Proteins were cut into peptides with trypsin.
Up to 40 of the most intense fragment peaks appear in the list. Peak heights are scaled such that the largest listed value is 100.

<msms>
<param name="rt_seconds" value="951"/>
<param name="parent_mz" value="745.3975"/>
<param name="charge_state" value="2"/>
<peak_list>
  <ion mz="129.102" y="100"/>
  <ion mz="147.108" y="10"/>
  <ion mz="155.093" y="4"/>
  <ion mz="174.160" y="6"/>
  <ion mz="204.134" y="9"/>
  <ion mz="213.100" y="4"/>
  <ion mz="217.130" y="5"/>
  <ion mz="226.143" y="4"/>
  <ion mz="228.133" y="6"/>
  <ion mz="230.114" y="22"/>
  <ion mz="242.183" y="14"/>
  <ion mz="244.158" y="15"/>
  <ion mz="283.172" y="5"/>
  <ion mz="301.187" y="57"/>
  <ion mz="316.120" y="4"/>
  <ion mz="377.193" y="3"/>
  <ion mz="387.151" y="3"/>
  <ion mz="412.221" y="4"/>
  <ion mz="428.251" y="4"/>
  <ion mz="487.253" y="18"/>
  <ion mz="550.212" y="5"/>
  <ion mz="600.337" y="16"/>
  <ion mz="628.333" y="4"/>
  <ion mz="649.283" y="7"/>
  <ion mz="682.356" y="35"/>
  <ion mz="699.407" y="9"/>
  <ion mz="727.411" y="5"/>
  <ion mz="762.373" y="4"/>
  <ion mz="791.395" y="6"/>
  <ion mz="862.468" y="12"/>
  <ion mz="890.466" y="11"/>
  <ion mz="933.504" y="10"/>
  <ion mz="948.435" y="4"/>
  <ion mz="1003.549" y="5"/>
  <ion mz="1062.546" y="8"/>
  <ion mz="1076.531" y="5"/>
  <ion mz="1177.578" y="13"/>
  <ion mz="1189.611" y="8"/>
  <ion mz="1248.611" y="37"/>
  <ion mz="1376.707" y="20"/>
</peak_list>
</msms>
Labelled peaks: 204.134 -> y2 +GK | 301.187 -> y3 +P | 487.253 -> y5 +GE | 600.337 -> y6 +I | 699.407 -> y7 +V | 862.468 -> y8 +Y | 933.504 -> y9 +A | 1062.546 -> y10 +E | 1177.578 -> y11 +D | 1248.611 -> y12 +A | 1376.707 -> y13 +K | 428.251 -> b4 | 628.333 -> b6 +EA | 791.395 -> b7 +Y | 890.466 -> b8 +V | 1003.549 -> b9 +I | 1189.611 -> b11 +GE | 129.102 -> y1-H2O | 412.221 -> y4-H2O | 387.151 -> int(ADEA)
Rank 1: LKADEAYVIGEPGK
Reliability: 0.99
PTMs: none
Formula: C67H108N16O22
Calculated mass: 1488.7824 Da
Intensity explained: 68%
Stretches of unproven order: G10-E11, G13-K14